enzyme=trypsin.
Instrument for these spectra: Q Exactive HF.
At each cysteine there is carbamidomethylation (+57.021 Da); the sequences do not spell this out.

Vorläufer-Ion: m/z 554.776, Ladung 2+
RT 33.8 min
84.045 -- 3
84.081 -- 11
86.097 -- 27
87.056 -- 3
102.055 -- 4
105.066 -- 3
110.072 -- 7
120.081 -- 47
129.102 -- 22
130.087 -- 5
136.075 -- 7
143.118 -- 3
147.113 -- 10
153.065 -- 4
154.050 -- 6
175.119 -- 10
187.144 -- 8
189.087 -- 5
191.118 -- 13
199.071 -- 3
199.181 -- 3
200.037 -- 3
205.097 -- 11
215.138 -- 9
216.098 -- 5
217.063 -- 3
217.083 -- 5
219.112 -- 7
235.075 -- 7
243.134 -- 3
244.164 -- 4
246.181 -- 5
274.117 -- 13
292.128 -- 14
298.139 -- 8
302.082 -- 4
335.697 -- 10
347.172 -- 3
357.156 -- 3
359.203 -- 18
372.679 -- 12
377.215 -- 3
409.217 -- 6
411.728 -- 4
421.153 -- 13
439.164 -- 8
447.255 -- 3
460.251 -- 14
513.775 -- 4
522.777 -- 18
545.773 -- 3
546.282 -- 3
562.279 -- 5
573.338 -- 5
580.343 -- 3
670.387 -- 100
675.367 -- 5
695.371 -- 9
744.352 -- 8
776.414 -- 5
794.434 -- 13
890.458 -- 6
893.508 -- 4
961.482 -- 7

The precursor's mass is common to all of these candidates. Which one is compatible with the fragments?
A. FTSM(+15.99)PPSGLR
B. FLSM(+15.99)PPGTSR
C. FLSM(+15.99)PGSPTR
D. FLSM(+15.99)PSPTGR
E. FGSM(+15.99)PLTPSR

Answer: E

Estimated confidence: 0.99
Assignments: 670.387 (y6) | 120.081 (Imm-F) | 86.097 (Imm-L/I) | 522.777 (p-CH4SO^2) | 359.203 (y3) | 460.251 (y4) | 292.128 (b3) | 274.117 (b3-H2O) | 421.153 (b4-H2O) | 205.097 (b2) | 335.697 (y6^2) | 175.119 (y1) | 215.138 (int(LT)) | 439.164 (b4) | 187.144 (int(LT-CO)) | 235.075 (int(SM(+15.99))) | 961.482 (y9) | 409.217 (y7^2) | 573.338 (y5) | 545.773 (p-H2O^2) | 217.063 (int(SM(+15.99)-H2O)) | 377.215 (y7-CH4SO^2)
Likely co-fragmented peptide: FANTLSNDVK (2+), giving 147.113 (y1) | 219.112 (b2) | 246.181 (y2) | 562.279 (y5) | 675.367 (y6) | 776.414 (y7) | 890.458 (y8)